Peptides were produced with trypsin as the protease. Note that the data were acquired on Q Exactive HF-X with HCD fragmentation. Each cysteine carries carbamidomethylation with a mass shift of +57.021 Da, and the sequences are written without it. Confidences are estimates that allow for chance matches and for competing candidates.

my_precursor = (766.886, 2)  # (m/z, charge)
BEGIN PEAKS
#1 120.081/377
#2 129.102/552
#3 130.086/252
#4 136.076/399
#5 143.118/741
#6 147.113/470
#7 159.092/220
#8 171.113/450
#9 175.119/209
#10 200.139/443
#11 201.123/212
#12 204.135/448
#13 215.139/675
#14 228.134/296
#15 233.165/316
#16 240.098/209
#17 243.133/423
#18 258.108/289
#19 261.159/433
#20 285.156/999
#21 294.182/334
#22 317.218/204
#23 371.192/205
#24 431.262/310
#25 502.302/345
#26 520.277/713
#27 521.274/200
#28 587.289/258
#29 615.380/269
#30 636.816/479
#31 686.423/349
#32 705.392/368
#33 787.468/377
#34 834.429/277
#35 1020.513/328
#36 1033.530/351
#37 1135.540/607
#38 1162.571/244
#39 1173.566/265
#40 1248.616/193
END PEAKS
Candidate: LEQEDMTALANIGK (0.99)
Formula: C64H109N17O24S; Calculated monoisotopic mass: 1531.7552 Da; Bonds covered: 11 of 13; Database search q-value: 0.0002; Measured neutral mass: 1531.757 Da
Ion assignments:
147.11,y1
204.14,y2
317.22,y3
431.26,y4
502.30,y5
615.38,y6
686.42,y7
787.47,y8
1033.53,y10
1162.57,y11
243.13,b2
371.19,b3
129.10,y1-H2O
130.09,y1-NH3
636.82,y12-H2O^2
215.14,a2
285.16,NIG internal